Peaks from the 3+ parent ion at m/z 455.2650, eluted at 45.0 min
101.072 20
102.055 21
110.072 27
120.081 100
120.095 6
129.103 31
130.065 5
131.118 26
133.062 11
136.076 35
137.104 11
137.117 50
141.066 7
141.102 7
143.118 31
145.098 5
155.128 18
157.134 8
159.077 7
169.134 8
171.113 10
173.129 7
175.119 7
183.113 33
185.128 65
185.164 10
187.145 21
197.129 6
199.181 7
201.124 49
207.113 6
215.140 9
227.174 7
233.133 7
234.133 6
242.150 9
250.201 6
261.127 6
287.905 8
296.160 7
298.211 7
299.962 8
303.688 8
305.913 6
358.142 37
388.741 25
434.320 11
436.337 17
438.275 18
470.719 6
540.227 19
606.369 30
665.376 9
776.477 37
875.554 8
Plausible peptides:
#1 EVM[+15.9949]LVGIGDK[+8.0142]IR[+10.0083], 0.99
PTMs: oxidation on M3, a heavy SILAC label on K10 and a heavy SILAC label on R12 | Calculated monoisotopic mass: 1362.7660 Da | Precursor mass error: +5.3 ppm | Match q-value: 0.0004 | Measured neutral mass: 1362.773 Da | Order taken from the database: E1-L4, G6-I7, G8-D9
Fragment assignments: 185.128 [y1], 298.211 [y2], 434.320 [y3], 606.369 [y5], 303.688 [y5++], 776.477 [y7], 388.741 [y7++], 438.275 [y8++], 358.142 [b3-H2O], 102.055 [a1], 201.124 [a2]

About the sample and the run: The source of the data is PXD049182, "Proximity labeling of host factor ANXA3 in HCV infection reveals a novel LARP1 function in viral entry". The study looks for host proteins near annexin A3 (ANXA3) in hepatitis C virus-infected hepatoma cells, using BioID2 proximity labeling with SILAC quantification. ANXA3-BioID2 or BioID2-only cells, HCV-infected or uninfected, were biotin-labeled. SILAC-labeled Huh7.5 cells, biotin labeling, streptavidin pull-down of mixed light/heavy lysates, SDS-PAGE and in-gel trypsin digestion; nanoAcquity C18 60 min gradient, Q Exactive DDA top15 HCD. The sample: organism: Homo sapiens; hepatitis C virus; strain: Huh7.5; material: cell lysate streptavidin pull-down; extract: biotinylated proteins, streptavidin enrichment, in-gel trypsin digest. Proteins were digested with trypsin. Mass spectrometer Q Exactive, fragmentation HCD.